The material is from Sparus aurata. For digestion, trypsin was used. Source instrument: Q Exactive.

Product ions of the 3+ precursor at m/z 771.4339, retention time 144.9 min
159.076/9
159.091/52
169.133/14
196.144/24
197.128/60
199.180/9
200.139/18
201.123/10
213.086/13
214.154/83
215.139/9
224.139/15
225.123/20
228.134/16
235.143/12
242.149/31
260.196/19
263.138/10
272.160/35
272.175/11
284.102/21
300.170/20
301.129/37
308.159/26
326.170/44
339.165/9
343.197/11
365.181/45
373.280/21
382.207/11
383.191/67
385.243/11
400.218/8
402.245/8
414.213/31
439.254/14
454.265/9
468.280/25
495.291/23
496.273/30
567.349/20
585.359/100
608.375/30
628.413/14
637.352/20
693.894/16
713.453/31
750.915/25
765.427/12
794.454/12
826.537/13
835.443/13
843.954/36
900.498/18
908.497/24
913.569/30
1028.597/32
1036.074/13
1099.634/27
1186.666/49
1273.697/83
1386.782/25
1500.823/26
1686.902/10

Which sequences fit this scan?
QLTGLLWNLSSADSLKPDLLK - confident, 99%

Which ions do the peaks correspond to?
y5 585.359
a2 214.154
y12 1273.697
b4-NH3 383.191
int(LT-H2O) 197.128
immonium W 159.091
y11 1186.666
b3-NH3 326.170
int(WN) 301.129
y15++ 843.954
int(LTG) 272.160
y9 1028.597
b2 242.149
y6 713.453
int(LWN) 414.213
y8 913.569
b5-NH3 496.273
b6-H2O 608.375
y10 1099.634
y14 1500.823
y14++ 750.915
y13 1386.782
b8-H2O 908.497
b5-H2O 495.291
y3 373.280
y12++ 637.352
int(LW) 300.170
y5-H2O 567.349
b2-NH3 225.123
y2 260.196
y16++ 900.498
int(NL-CO) 200.139
y13++ 693.894
int(NL) 228.134
b2-H2O 224.139
int(PDLL) 439.254
y19++ 1036.074
int(PD) 213.086
y15-NH3++ 835.443
y7 826.537
precursor-H2O+++ 765.427
b7-H2O 794.454
int(LTGL) 385.243
b3 343.197
b4-H2O 382.207
int(LW-CO) 272.175
int(LS) 201.123
y15 1686.902
int(TG) 159.076
int(LKPD) 454.265
int(LT) 215.139
b4 400.218